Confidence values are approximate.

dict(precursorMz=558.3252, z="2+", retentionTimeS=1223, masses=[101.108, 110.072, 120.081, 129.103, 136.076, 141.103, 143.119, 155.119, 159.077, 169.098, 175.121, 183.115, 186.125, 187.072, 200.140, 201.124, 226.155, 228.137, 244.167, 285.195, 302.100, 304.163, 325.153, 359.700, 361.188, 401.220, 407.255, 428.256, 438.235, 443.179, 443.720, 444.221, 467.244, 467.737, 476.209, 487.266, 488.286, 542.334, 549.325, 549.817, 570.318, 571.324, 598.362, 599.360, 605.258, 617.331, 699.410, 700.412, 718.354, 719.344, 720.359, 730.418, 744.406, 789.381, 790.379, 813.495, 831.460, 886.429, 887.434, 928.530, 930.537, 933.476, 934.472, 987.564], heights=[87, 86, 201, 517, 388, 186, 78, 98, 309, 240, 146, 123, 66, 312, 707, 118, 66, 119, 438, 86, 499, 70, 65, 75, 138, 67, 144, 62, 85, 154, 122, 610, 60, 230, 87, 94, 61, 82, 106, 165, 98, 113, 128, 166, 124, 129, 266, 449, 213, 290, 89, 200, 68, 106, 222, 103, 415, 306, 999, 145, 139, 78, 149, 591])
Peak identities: [(175.121, "y(1)"), (488.286, "y(4)"), (617.331, "y(5)"), (730.418, "y(6)"), (831.460, "y(7)"), (930.537, "y(8)"), (987.564, "y(9)"), (186.125, "b(2)"), (285.195, "b(3)"), (169.098, "b(2)-NH3"), (101.108, "a(1)"), (549.325, "precursor-H2O(2+)"), (549.817, "precursor-NH3(2+)")]
Shortlist:
- KGVTLEELAR [probable]
Molecular formula: C48H86N14O16
Monoisotopic mass: 1114.6346 Da
Error: +1.1 ppm
Share of listed intensity explained: 19%
Bonds covered: 7 of 9
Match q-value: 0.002
Measured neutral mass: 1114.636 Da
Specificity: one end was not made by the enzyme
Order taken from the database: E7-A9

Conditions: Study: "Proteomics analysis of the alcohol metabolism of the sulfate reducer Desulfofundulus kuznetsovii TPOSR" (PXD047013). Sample from Desulfofundulus sp. TPOSR. Sample conditions: strain: TPOSR (DSM 110707); genome: GCF_011393055.1; material: cells; treatment: methanol (20 mM) as electron donor; time: mid-exponential phase. Proteolysis: trypsin. Recorded with HCD fragmentation (instrument: Orbitrap Exploris 480).